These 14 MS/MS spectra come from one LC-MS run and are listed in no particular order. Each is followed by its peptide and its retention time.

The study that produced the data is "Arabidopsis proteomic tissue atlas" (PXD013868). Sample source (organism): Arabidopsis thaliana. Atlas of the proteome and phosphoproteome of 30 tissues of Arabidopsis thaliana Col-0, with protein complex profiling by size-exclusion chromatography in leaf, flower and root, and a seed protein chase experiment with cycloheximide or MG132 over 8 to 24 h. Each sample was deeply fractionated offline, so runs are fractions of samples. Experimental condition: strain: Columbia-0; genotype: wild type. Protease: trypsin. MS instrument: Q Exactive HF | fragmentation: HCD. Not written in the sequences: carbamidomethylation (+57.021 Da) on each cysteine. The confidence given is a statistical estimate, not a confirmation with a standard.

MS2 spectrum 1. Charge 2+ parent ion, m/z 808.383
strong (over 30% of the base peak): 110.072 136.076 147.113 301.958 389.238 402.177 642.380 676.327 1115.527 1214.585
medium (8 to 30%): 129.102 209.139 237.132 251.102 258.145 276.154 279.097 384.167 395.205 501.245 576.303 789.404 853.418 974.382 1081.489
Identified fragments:
y1+ 147.113
y2+ 276.154
y3+ 389.238
y6+ 642.380
y10+ 1115.527
y11+ 1214.585
y12++ 676.327
b3+ 402.177
b4+ 501.245
b8+ 974.382
y1-H2O+ 129.102
y2-H2O+ 258.145
b3-H2O+ 384.167
internal HV-CO 209.139
internal HV 237.132
imm(H) 110.072
imm(Y) 136.076
Peptide call: TYHVNDEDGPVLEK
Probability: 0.99
Recorded at 47.9 min

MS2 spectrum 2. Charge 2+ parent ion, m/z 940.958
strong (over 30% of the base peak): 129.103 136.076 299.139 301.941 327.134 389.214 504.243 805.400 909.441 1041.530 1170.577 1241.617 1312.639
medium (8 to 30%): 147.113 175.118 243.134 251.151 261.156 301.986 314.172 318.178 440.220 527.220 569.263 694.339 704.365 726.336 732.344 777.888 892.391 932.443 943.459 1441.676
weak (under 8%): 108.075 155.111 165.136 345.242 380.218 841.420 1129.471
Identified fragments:
y1+ 147.113
y2+ 261.156
y3+ 318.178
y4+ 389.214
y5+ 504.243
y7+ 704.365
y8+ 805.400
y10+ 1041.530
y11+ 1170.577
y12+ 1241.617
y13+ 1312.639
y14+ 1441.676
y15++ 777.888
b2+ 327.134
b3+ 440.220
b4+ 569.263
y1-H2O+ 129.103
a2+ 299.139
parent-NH3++ 932.443
internal IE 243.134
internal IEA 314.172
imm(Y) 136.076
Peptide call: YYIEAAEVHTSIDAGNK
Probability: 0.99
Recorded at 62.9 min

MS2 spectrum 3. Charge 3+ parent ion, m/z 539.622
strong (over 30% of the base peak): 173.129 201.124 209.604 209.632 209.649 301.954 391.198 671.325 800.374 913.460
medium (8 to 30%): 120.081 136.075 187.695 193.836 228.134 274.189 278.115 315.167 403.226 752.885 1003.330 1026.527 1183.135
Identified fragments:
y2+ 274.189
y3+ 403.226
y5+ 671.325
y6+ 800.374
y7+ 913.460
y8+ 1026.527
b2+ 201.124
a2+ 173.129
internal LN 228.134
internal NY 278.115
internal SLN 315.167
internal LNY 391.198
imm(Y) 136.075
Peptide call: ISLNYLLEHMEVR
Probability: 0.99
Recorded at 104.8 min

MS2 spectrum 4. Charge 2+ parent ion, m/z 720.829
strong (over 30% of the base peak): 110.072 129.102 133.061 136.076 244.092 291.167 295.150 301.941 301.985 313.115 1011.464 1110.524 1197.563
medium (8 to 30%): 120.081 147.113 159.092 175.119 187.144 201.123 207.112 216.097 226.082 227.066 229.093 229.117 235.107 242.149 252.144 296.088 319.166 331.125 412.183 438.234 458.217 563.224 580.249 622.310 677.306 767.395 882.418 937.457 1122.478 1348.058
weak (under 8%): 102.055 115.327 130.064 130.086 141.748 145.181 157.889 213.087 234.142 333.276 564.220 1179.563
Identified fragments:
y1+ 147.113
y2+ 234.142
y3+ 291.167
y4+ 438.234
y7+ 767.395
y8+ 882.418
y9+ 1011.464
y10+ 1110.524
y11+ 1197.563
b2+ 244.092
b3+ 331.125
y1-H2O+ 129.102
y1-NH3+ 130.086
y11-H2O+ 1179.563
b2-H2O+ 226.082
b2-NH3+ 227.066
b3-H2O+ 313.115
b4-H2O+ 412.183
a2+ 216.097
internal VE-CO 201.123
internal VE 229.117
imm(E) 102.055
imm(F) 120.081
Peptide call: DQSVEDSELFGSK
Probability: 0.99
Recorded at 64.8 min

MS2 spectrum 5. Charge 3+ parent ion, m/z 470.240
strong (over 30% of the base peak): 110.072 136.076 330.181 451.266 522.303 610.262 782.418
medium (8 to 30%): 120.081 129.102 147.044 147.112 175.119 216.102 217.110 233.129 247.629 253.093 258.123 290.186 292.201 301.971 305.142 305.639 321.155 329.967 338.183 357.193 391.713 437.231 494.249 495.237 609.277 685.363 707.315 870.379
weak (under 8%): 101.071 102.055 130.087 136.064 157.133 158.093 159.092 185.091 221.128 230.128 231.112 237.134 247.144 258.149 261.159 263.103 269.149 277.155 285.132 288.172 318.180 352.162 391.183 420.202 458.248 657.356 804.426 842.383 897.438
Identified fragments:
y1+ 175.119
y2+ 338.183
y3+ 451.266
y4+ 522.303
y5+ 685.363
y6+ 782.418
y6++ 391.713
y7+ 897.438
y1-NH3+ 158.093
y2-NH3+ 321.155
b2-H2O+ 258.123
b3-H2O+ 357.193
b4-H2O+ 494.249
b4-NH3+ 495.237
b4-H2O++ 247.629
b5-H2O+ 609.277
b5-NH3+ 610.262
b5-H2O++ 305.142
b6-NH3+ 707.315
b7-NH3+ 870.379
a1+ 101.071
internal VH 237.134
internal FV 247.144
internal HD 253.093
internal LY 277.155
internal VHD 352.162
imm(H) 110.072
imm(F) 120.081
imm(Y) 136.076
Peptide call: QFVHDPYALYR
Probability: 0.99
Recorded at 64.9 min

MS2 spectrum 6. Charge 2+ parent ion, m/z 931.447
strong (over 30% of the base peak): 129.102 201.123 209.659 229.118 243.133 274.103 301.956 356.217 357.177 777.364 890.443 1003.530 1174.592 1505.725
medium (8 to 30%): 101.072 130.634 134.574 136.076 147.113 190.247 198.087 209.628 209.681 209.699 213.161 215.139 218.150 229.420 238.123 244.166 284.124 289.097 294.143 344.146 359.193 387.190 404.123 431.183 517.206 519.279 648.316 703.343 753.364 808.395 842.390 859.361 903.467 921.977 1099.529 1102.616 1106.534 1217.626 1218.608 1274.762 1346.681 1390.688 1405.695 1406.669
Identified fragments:
y1+ 147.113
y2+ 218.150
y5+ 519.279
y6+ 648.316
y7+ 777.364
y8+ 890.443
y9+ 1003.530
y11+ 1217.626
y13+ 1505.725
y13++ 753.364
b2+ 229.118
b3+ 357.177
b4+ 517.206
b7+ 859.361
y1-H2O+ 129.102
a2+ 201.123
internal LLE 356.217
internal CQD 404.123
imm(Q) 101.072
Peptide call: DIQCQDVLLEESDVAK
Probability: 0.99
Recorded at 75.9 min

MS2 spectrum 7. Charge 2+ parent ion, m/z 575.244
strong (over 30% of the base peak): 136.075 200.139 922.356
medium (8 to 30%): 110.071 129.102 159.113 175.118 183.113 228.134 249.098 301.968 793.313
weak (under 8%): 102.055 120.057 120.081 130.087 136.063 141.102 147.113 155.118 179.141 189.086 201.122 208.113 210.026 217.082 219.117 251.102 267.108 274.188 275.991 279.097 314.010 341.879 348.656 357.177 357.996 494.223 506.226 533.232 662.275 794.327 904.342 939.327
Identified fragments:
y1+ 175.118
y4+ 533.232
y5+ 662.275
y6+ 793.313
y7+ 922.356
b2+ 228.134
b3+ 357.177
y7-H2O+ 904.342
a2+ 200.139
imm(E) 102.055
Peptide call: NIEMEENDR
Probability: 0.99
Recorded at 35.6 min

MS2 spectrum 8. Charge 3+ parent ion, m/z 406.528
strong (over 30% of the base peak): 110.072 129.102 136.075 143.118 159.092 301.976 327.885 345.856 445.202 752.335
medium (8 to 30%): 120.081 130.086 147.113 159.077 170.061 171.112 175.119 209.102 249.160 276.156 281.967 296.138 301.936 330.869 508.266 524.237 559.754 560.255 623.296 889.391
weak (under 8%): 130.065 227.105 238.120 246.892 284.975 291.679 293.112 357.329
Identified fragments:
y1+ 175.119
y3+ 508.266
y4+ 623.296
y5+ 752.335
y6+ 889.391
y6++ 445.202
y8++ 524.237
y9++ 559.754
b2+ 171.112
a2+ 143.118
internal AS 159.077
internal AH 209.102
internal SAH 296.138
imm(H) 110.072
imm(F) 120.081
imm(W) 159.092
Peptide call: VASAHEDFWR
Probability: 0.99
Recorded at 53.9 min

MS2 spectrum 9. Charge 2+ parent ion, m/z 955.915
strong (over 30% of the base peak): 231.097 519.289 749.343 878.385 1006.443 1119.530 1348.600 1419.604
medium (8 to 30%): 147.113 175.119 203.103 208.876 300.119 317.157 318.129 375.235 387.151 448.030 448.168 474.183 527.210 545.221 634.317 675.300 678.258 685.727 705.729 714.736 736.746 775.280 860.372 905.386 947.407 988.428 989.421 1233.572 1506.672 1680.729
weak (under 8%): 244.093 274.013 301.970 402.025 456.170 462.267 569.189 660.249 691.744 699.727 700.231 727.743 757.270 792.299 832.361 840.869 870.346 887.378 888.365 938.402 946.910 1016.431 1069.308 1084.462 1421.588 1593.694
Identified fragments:
y1+ 175.119
y3+ 375.235
y4+ 462.267
y5+ 519.289
y6+ 634.317
y7+ 749.343
y8+ 878.385
y9+ 1006.443
y10+ 1119.530
y11+ 1233.572
y12+ 1348.600
y14+ 1506.672
y15+ 1593.694
y16+ 1680.729
y16++ 840.869
b2+ 231.097
b3+ 318.129
b7+ 678.258
b8+ 792.299
b9+ 905.386
y8-H2O+ 860.372
y9-H2O+ 988.428
y9-NH3+ 989.421
y16-NH3++ 832.361
b3-H2O+ 300.119
b4-H2O+ 387.151
b5-H2O+ 474.183
b6-H2O+ 545.221
b7-H2O+ 660.249
b8-NH3+ 775.280
b9-H2O+ 887.378
b9-NH3+ 888.365
a2+ 203.103
parent-H2O++ 946.910
parent-NH3++ 947.407
Peptide call: TESSSADNIQEDDGSSLR
Probability: 0.99
Recorded at 44.1 min

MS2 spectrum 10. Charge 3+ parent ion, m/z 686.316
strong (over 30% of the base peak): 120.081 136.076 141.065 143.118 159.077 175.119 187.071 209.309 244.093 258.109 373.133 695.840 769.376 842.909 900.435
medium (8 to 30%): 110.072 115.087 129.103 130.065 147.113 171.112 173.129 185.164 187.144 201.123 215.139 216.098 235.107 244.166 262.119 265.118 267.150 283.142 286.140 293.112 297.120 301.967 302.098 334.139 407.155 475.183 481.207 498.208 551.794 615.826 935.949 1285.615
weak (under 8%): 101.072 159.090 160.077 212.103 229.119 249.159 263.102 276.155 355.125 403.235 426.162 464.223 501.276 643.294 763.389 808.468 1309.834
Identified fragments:
y1+ 175.119
y3+ 403.235
y8++ 501.276
y9++ 551.794
y10++ 615.826
y11++ 695.840
y12++ 769.376
y13++ 842.909
y14++ 900.435
y15++ 935.949
b2+ 187.071
b3+ 258.109
b4+ 373.133
b4-H2O+ 355.125
a2+ 159.077
internal LD-CO 201.123
internal LD 229.119
internal DF-CO 235.107
internal DF 263.102
internal DAD 302.098
internal ADF 334.139
internal ADFF 481.207
imm(Q) 101.072
imm(F) 120.081
Peptide call: ADADFFCQTAEELRLDR
Probability: 0.99
Recorded at 94.4 min

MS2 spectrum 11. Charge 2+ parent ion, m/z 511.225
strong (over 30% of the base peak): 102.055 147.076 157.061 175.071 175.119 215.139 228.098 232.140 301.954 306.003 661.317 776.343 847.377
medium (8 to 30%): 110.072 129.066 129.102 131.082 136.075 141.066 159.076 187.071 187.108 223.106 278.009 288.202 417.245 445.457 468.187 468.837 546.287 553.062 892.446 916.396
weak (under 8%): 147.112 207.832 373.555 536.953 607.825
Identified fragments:
y1+ 175.119
y2+ 288.202
y3+ 417.245
y4+ 546.287
y5+ 661.317
y6+ 776.343
y7+ 847.377
b2+ 175.071
y8-H2O+ 916.396
b2-H2O+ 157.061
b3-H2O+ 228.098
a2+ 147.076
internal SA-CO 131.082
internal SA-H2O 141.066
internal SA 159.076
internal AD 187.071
imm(E) 102.055
Peptide call: SSADDEELR
Probability: 0.99
Recorded at 28.0 min

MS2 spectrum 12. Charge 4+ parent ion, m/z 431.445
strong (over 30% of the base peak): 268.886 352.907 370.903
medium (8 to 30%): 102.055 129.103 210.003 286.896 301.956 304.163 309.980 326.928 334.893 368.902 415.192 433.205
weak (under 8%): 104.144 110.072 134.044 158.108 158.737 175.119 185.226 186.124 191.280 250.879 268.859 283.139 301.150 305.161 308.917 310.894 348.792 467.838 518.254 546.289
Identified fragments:
y1+ 175.119
y2+ 304.163
y3+ 433.205
y4+ 546.289
y8++ 518.254
b2+ 186.124
b3+ 301.150
y3-H2O+ 415.192
b3-H2O+ 283.139
imm(E) 102.055
Peptide call: GKDEEEM[Oxidation]RGEIEER
Probability: 0.99
Recorded at 22.9 min

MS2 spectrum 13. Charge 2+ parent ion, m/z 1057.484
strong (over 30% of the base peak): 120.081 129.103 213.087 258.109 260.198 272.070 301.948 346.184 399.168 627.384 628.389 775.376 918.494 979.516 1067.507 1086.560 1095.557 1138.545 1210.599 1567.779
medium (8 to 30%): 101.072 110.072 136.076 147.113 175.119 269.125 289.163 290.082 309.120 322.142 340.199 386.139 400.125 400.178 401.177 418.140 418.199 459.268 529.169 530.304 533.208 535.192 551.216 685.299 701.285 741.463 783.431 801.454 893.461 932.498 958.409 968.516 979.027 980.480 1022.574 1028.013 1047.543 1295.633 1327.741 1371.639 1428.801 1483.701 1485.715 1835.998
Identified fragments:
y1+ 175.119
y3+ 346.184
y4+ 459.268
y5+ 530.304
y8+ 801.454
y9+ 932.498
y10+ 1095.557
y11+ 1210.599
y14+ 1567.779
b2+ 290.082
b3+ 418.140
b2-H2O+ 272.070
b3-H2O+ 400.125
b4-H2O+ 529.169
imm(Q) 101.072
imm(F) 120.081
imm(Y) 136.076
Peptide call: ECQEPLFDYMSALAINGR
Probability: 0.99
Recorded at 113.2 min

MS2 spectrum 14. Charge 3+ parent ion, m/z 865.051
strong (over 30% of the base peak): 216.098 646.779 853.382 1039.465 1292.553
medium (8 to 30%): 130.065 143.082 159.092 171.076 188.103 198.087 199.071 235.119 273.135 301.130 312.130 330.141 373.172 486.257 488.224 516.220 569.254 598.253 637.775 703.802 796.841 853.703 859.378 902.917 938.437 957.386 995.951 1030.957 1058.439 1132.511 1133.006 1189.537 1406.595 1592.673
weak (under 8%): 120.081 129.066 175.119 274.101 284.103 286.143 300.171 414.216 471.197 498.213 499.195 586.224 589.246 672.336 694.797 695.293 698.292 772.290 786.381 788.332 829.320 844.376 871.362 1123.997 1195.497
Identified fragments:
y1+ 175.119
y3+ 498.213
y4+ 569.254
y5+ 698.292
y7+ 957.386
y8+ 1058.439
y9+ 1195.497
y9++ 598.253
y10+ 1292.553
y10++ 646.779
y11+ 1406.595
y11++ 703.802
y12+ 1592.673
y12++ 796.841
y13++ 853.382
y14++ 902.917
y15++ 938.437
y16++ 995.951
y17++ 1039.465
y18++ 1132.511
y19++ 1189.537
b2+ 216.098
b3+ 330.141
b4+ 516.220
y9-H2O++ 589.246
y10-H2O++ 637.775
y11-H2O++ 694.797
y11-NH3++ 695.293
y12-NH3++ 788.332
y13-H2O++ 844.376
y17-NH3++ 1030.957
y18-NH3++ 1123.997
b2-H2O+ 198.087
b2-NH3+ 199.071
b3-H2O+ 312.130
b4-NH3+ 499.195
b5-NH3+ 586.224
b7-NH3+ 772.290
b8-NH3+ 871.362
a2+ 188.103
a4+ 488.224
parent-NH3+++ 859.378
internal PH 235.119
internal NW-CO 273.135
internal SDA 274.101
internal LW 300.171
internal NW 301.130
internal SDAV 373.172
internal LWN 414.216
imm(W) 159.092
y18++ 13C 1133.006
Peptide call: NTNWSDAVLWNPHTQMEACYR
Probability: 0.99
Recorded at 86.3 min